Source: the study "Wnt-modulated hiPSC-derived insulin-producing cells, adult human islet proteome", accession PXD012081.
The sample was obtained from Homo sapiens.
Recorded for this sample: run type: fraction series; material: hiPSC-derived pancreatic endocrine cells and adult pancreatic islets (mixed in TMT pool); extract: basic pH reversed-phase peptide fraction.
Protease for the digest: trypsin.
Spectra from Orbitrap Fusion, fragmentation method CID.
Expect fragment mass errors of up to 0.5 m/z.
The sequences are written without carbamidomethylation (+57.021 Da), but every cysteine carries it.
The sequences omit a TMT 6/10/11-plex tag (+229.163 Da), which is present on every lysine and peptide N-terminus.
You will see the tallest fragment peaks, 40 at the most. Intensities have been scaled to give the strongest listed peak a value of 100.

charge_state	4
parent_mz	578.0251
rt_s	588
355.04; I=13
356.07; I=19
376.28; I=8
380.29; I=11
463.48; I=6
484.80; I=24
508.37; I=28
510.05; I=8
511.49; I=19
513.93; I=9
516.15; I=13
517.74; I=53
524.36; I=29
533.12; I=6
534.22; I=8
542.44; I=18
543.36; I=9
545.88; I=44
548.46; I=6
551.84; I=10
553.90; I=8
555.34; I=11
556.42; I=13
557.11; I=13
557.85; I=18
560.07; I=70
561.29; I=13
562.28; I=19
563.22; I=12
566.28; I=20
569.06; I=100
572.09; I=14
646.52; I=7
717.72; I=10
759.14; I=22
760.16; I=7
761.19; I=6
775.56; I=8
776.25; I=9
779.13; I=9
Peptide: QVDSEHM(+15.99)HQNVPTEEQR
Confidence: 90%
Modified residues: oxidation on M7
Formula: C91[13C]4H150N29[15N]O35S
Calculated mass: 2308.0705 Da
Precursor error: +0.3 ppm
Share of listed intensity explained: 14%
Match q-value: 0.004
Source protein: Transcriptional regulator ATRX (ATRX, P46100)
Position in protein: 468-484
Precursor neutral mass: 2308.071 Da
Order not shown by the fragments: Q1-D3, S4-V11, P12-R17
Interpreted peaks: 517.74 is b11^3 | 759.14 is y6 | 572.09 is b3 | 775.56 is b11^2 | 760.16 is y6 isotope